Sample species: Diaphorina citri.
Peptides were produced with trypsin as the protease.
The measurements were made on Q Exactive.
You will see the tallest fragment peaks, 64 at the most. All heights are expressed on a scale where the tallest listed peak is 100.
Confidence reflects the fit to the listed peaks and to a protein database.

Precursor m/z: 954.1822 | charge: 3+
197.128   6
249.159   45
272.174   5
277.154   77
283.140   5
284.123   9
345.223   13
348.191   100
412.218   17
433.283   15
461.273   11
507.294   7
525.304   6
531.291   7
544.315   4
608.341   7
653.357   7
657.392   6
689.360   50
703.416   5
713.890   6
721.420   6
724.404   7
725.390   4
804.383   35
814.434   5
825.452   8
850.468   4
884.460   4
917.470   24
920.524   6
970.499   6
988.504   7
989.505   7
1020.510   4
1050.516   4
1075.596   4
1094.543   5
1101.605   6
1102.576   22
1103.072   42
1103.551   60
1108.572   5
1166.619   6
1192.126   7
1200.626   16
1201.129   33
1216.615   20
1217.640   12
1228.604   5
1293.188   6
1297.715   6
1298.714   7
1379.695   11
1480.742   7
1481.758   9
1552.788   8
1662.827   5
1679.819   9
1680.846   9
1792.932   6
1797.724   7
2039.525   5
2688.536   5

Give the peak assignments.
y3 345.223
y5 531.291
y7 689.360
y8 804.383
y9 917.470
y10 1103.551
y11 1216.615
y12 1379.695
y13 1480.742
y15 1679.819
y16 1792.932
y20²⁺ 1102.576
y22²⁺ 1200.626
b2 277.154
b3 348.191
b4 461.273
b6 657.392
y15-NH3 1662.827
y22-NH3²⁺ 1192.126
b15-NH3²⁺ 814.434
a2 249.159
a4 433.283
internal-PV 197.128
internal-PAD 284.123
internal-PADK 412.218
internal-PADKI 525.304
internal-PVPADK 608.341
internal-PADKIQ 653.357
y20²⁺+i 1103.072
y22²⁺+i 1201.129
y13+i 1481.758

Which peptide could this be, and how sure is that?
  YLALPVPADKIQATYIWIDGTGEGIR (confident, 99%)

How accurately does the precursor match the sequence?
Calculation gives m/z 954.1796, hence an error of +2.7 ppm.

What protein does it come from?
glutamine synthetase (LOC103513816, A0A1S4EH34), residues 22 to 47 (not unique: other genes encoding it, 1).